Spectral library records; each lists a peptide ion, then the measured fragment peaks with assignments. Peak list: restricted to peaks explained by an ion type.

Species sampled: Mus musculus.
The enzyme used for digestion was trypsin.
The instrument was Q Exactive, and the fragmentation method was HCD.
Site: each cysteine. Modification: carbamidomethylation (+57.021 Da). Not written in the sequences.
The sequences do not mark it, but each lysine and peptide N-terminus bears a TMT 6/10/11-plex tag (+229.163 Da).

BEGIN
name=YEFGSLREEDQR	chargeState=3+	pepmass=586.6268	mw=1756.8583
Product m/z	Abundance %	ion
102.056	8	imm E
112.087	11	imm R-NH3
120.081	12	imm F
136.076	12	imm Y
157.109	8	y1-H2O+
158.093	12	y1-NH3+
175.119	47	y1+
230.171	56	tag ion
285.167	9	y2-H2O+
286.151	23	y2-NH3+
303.178	100	y2+
365.239	5	a1+
393.233	8	b1+
494.282	4	a2+
522.277	18	b2+
541.797	5	b7++
606.320	4	b8++
670.840	6	b9++
726.366	6	b4+
728.351	24	b10++
795.387	5	b5-H2O+
813.401	8	b5+
926.477	4	b6+
END
Confidence: very high

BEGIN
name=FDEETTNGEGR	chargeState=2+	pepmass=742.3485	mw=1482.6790
Product m/z	Abundance %	ion
102.055	11	imm E
112.087	13	imm R-NH3
158.093	45	y1-NH3+
172.072	9	internal-NG
175.119	53	y1+
215.114	12	y2-NH3+
230.170	100	tag ion
232.141	86	y2+
349.244	22	a1+
377.238	26	b1+
401.178	5	y4-NH3+
418.204	10	y4+
492.266	91	b2+
593.315	19	a3+
621.310	26	b3+
633.295	4	y6+
722.360	9	a4+
733.840	10	prec-NH3++
734.344	23	y7+
750.350	25	b4+
833.384	6	b5-H2O+
851.398	15	b5+
863.386	14	y8+
934.439	4	b6-H2O+
974.419	6	y9-H2O+
992.431	34	y9+
1066.488	4	b7+
1107.447	10	y10+
1252.547	5	b9+
END
Confidence: very high

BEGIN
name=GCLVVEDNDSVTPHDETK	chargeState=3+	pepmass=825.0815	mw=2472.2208
Product m/z	Abundance %	ion
110.072	80	imm H
201.124	17	internal-VT
207.124	12	internal-PH-CO
229.119	6	internal-VE
230.077	15	internal-DN
230.170	100	tag ion
235.119	42	internal-PH
253.093	21	internal-HD
345.104	10	internal-DND
376.276	36	y1+
419.228	11	a2+
420.725	5	y5-H2O++
429.730	56	y5++
447.224	20	b2+
469.251	10	y6-H2O++
477.323	47	y2+
478.256	19	y6++
532.312	12	a3+
560.307	47	b3+
588.356	6	y3-H2O+
606.366	49	y3+
631.380	11	a4+
659.375	77	b4+
721.393	68	y4+
758.443	44	b5+
858.453	21	y5+
887.487	24	b6+
955.507	45	y6+
1002.513	19	b7+
END
Confidence: very high

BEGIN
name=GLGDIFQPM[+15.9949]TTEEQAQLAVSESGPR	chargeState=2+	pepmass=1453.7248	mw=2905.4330
Product m/z	Abundance %	ion
120.081	5	imm F
158.093	3	y1-NH3+
175.119	5	y1+
230.170	20	tag ion
255.145	5	y2-NH3+
259.197	7	a1+
272.171	1	y2+
287.192	18	b1+
312.167	1	y3-NH3+
329.193	3	y3+
372.281	13	a2+
399.197	2	y4-NH3+
400.276	9	b2+
416.225	13	y4+
429.300	1	a3+
457.297	9	b3+
572.324	100	b4+
632.299	7	y6+
657.413	5	a5+
685.409	17	b5+
731.368	3	y7+
802.404	5	y8+
804.484	9	a6+
832.476	19	b6+
915.488	3	y9+
932.545	5	a7+
960.535	20	b7+
1043.547	1	y10+
1242.644	1	y12+
1243.646	1	y12+ iso1
1371.681	1	y13+
1421.717	1	prec-CH4SO++
1882.910	3	y18-CH4SO+
END
Confidence: very high